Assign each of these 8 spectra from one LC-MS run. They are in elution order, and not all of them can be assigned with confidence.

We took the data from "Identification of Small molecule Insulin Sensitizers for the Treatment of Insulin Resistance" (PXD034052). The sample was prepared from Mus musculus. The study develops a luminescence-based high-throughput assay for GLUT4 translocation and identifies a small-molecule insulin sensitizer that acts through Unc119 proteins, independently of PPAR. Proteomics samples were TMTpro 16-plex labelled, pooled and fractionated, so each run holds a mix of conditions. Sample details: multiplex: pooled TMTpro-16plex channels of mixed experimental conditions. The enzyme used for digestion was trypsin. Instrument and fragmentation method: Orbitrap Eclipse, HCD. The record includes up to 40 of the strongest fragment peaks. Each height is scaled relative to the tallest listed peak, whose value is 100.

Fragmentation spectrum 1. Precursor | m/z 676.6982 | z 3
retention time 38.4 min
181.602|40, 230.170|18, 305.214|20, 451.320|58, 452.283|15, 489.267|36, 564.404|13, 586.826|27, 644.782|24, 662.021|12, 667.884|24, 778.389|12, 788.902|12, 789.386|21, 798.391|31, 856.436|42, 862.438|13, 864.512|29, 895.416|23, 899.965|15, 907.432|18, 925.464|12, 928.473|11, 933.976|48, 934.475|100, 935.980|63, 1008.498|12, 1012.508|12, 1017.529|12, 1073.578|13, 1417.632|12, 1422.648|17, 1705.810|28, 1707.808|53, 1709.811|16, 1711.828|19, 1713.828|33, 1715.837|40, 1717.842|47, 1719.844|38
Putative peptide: [TMTpro]-FTTSDVAAIETDK[TMTpro] with a sodium ion in place of a proton (+21.982 Da) (unlocalised)
Match confidence: less likely
Annotation: 451.320 y1 | 856.436 b5 | 586.826 y8^2 | 305.214 tag ion | 452.283 b1 | 1073.578 y7 | 788.902 y12^2

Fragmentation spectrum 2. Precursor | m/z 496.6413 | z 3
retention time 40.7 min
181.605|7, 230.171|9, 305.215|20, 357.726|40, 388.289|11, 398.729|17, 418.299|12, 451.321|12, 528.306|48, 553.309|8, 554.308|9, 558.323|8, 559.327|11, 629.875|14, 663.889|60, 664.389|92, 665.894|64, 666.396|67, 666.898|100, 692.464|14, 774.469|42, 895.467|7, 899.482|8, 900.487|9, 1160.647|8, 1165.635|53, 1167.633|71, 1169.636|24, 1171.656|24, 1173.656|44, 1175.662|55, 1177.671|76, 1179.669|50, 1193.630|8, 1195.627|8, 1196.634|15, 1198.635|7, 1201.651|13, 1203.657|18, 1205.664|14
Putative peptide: not identified

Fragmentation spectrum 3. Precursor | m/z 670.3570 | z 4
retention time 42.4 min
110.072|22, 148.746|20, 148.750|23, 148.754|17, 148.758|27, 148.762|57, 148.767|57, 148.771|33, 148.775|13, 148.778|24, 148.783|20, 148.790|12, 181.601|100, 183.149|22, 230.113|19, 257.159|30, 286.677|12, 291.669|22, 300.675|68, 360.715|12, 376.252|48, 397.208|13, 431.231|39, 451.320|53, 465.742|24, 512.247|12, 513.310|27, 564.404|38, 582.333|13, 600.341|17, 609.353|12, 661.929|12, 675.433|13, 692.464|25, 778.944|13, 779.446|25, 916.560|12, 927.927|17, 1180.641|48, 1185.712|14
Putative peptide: [TMTpro]-AHSFNC[Carbamidomethyl]TPIEGMLSHQLK[TMTpro]
Match confidence: almost certain
Elemental formula: C105[13C]14H190N28[15N]4O33S2; Explained intensity: 43%; Bonds covered: 10 of 17; Termini: one end was not made by the enzyme; Order taken from the database: F4-N5, C6-T7, P8-E10, G11-L13, S14-H15
Annotation: 300.675 b3^2 | 451.320 y1 | 376.252 b1 | 431.231 b5^2 | 564.404 y2 | 257.159 b2^2 | 513.310 b2 | 692.464 y3 | 110.072 imm H | 291.669 b3-H2O^2 | 600.341 b3 | 582.333 b3-H2O | 675.433 y3-NH3 | 778.944 y11^2 | 397.208 internal PIEG | 916.560 y5 | 609.353 y8^2

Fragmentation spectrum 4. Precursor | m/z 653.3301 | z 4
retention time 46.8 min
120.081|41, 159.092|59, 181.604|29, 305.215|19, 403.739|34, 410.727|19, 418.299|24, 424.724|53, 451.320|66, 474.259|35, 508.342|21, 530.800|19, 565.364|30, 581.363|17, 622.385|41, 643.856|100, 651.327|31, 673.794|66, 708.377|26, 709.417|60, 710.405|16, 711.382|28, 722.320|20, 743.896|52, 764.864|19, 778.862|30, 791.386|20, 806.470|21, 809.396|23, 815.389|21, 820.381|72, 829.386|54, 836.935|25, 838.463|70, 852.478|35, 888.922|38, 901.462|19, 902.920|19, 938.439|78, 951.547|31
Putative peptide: [TMTpro]-SSGDGTEWAEPITFPSGGGK[TMTpro] plus a sodium ion in place of a proton (+21.982 Da), site not determined
Match confidence: highly likely
Annotation: 938.439 b7 | 451.320 y1 | 709.417 y5 | 159.092 imm W | 743.896 y12^2 | 622.385 y4 | 120.081 imm F | 403.739 y6^2 | 651.327 b4 | 565.364 y3 | 708.377 y11^2 | 836.935 y13^2 | 809.396 b6 | 508.342 y2 | 806.470 y6 | 791.386 b6-H2O | 901.462 y14^2 | 305.215 tag ion

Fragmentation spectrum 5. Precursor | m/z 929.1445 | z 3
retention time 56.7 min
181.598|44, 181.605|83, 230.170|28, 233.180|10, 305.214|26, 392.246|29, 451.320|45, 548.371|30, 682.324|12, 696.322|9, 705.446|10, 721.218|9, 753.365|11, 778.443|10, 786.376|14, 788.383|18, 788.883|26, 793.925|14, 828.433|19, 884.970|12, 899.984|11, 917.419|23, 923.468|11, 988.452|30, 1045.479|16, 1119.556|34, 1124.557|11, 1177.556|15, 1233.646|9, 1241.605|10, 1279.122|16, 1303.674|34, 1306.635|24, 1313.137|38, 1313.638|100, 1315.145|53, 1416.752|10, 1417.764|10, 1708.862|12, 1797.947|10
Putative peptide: [TMTpro]-SFC[Carbamidomethyl]SMAGPNLIAIGSSESAQK[TMTpro] and a sodium ion in place of a proton (+21.982 Da), position not fixed by the fragments
Match confidence: about even
Annotation: 451.320 y1 | 1119.556 y8 | 1303.674 y10 | 988.452 b6 | 392.246 b1 | 305.214 tag ion | 917.419 b5 | 1045.479 b7 | 786.376 b4 | 923.468 prec-NH3^3 | 1417.764 y11 13C | 1797.947 y15 | 1416.752 y11

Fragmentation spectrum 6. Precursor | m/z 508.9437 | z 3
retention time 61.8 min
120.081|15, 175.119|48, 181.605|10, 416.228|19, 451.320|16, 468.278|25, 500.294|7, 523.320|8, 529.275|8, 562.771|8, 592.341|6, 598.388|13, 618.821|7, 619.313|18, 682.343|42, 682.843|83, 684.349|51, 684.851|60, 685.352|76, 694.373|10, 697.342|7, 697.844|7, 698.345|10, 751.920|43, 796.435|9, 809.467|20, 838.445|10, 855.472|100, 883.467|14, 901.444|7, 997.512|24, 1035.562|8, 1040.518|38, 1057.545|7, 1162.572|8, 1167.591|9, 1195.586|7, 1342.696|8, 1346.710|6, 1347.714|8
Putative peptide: [TMTpro]-YPENFFLLR and a sodium ion in place of a proton (+21.982 Da), position not fixed by the fragments
Match confidence: about even
Annotation: 175.119 y1 | 1040.518 y8-NH3 | 468.278 b1 | 809.467 y6 | 120.081 imm F | 698.345 b3-H2O | 529.275 y8^2 | 1057.545 y8

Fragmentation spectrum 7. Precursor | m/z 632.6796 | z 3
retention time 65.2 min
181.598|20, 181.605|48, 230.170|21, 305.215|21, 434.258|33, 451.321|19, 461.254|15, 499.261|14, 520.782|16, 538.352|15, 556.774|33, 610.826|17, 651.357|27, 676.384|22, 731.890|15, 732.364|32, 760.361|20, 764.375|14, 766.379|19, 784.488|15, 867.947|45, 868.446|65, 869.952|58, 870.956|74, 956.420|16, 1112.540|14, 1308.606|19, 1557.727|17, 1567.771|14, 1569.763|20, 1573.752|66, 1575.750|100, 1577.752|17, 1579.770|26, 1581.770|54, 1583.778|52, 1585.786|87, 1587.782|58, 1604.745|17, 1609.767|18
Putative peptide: [TMTpro]-ELEALDDVFSK[TMTpro] plus a sodium ion in place of a proton (+21.982 Da), site not determined
Match confidence: about even
Annotation: 434.258 b1 | 676.384 b3 | 305.215 tag ion | 451.321 y1 | 610.826 y8^2 | 784.488 y4 | 461.254 y5^2 | 538.352 y2 | 731.890 y10^2 | 1112.540 b7

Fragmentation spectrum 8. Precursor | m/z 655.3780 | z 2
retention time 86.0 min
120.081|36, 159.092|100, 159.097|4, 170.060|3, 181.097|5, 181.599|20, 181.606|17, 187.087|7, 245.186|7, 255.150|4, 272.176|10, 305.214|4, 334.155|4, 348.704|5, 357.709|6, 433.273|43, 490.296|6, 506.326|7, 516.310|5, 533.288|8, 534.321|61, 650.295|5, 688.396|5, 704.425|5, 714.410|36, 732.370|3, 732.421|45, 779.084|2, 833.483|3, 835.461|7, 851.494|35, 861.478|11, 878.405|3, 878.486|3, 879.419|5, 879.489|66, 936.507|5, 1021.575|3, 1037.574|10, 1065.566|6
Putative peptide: [TMTpro]-QTPTFWIL
Match confidence: almost certain
Elemental formula: C58[13C]7H97N11[15N]2O15; Explained intensity: 78%; Bonds covered: 5 of 7; Termini: one end was not made by the enzyme; Order taken from the database: P3-T4
Annotation: 159.092 imm W | 879.489 b5 | 534.321 b2 | 732.421 b4 | 433.273 b1 | 714.410 b4-H2O | 120.081 imm F | 851.494 a5 | 861.478 b5-H2O | 1037.574 a6 | 245.186 y2 | 506.326 a2 | 1065.566 b6 | 516.310 b2-H2O | 704.425 a4 | 305.214 tag ion | 334.155 internal FW